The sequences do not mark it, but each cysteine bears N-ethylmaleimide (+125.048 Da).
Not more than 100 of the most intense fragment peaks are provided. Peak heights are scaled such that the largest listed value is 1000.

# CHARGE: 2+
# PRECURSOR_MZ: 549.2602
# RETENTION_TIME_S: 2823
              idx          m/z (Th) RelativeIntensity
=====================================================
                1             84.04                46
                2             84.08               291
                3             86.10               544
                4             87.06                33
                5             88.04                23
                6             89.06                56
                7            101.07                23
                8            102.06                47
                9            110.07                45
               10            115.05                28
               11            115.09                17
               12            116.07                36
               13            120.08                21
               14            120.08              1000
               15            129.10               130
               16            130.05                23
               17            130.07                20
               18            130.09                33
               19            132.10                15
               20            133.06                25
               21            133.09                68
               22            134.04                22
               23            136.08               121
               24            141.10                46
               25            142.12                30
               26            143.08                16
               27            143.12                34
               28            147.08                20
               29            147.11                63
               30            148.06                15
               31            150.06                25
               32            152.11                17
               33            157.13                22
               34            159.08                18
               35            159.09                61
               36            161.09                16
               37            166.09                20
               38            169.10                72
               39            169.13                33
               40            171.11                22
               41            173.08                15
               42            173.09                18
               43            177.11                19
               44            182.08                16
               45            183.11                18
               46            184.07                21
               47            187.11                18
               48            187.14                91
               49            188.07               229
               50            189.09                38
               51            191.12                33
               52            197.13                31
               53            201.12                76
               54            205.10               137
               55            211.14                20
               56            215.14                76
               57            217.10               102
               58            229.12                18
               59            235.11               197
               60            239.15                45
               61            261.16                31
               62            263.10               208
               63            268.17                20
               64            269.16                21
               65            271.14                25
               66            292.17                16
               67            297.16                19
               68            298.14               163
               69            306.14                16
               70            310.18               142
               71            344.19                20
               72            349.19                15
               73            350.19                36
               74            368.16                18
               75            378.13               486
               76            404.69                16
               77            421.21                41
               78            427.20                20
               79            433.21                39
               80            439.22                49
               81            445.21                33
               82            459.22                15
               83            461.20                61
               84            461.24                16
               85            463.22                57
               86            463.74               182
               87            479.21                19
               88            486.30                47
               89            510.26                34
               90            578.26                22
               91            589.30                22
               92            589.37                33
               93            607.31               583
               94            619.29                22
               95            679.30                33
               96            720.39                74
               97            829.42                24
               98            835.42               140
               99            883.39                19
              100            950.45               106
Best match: FDDIPAEYK
Estimated probability: 99%
Other candidates: none in contention
Formula: C51H72N10O17; Theoretical neutral mass: 1096.5077 Da; Error: -1.7 ppm; Intensity explained: 66%; Cleavages seen: 8 of 8; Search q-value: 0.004; Protein: Fatty-acid and retinol-binding protein 2 (far-2, P34383); Organism: Caenorhabditis elegans; Peptide ends: one end was not made by the enzyme
Ions assigned: 147.11 y1 | 310.18 y2 | 439.22 y3 | 510.26 y4 | 607.31 y5 | 720.39 y6 | 835.42 y7 | 950.45 y8 | 263.10 b2 | 378.13 b3 | 129.10 y1-18 | 130.09 y1-17 | 292.17 y2-18 | 421.21 y3-18 | 589.30 y5-18 | 235.11 a2 | 141.10 internal PA-28 | 169.10 internal PA | 201.12 internal DI-28 | 211.14 internal IP | 229.12 internal DI | 298.14 internal PAE | 461.20 internal PAEY | 84.04 imm(E-18) | 84.08 imm(K-17) | 86.10 imm(L/I) | 88.04 imm(D) | 102.06 imm(E) | 120.08 imm(F) | 136.08 imm(Y)

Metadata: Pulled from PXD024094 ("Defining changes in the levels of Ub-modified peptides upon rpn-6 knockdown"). Sample species: Caenorhabditis elegans. Study of how proteasome loss changes ubiquitinated peptides in young adult Caenorhabditis elegans. Day-5 adult worms were fed control vector RNAi or rpn-6 RNAi, and diGly-modified peptides were enriched and quantified label-free. Conditions of this sample: material: whole worms; genotype: wild type; time: day 5 of adulthood; extract: diGly (K-ε-GG) peptide enrichment; treatment: rpn-6 RNAi. The digestion used trypsin. The peptide ions were fragmented by HCD; the mass spectrometer was Q Exactive HF.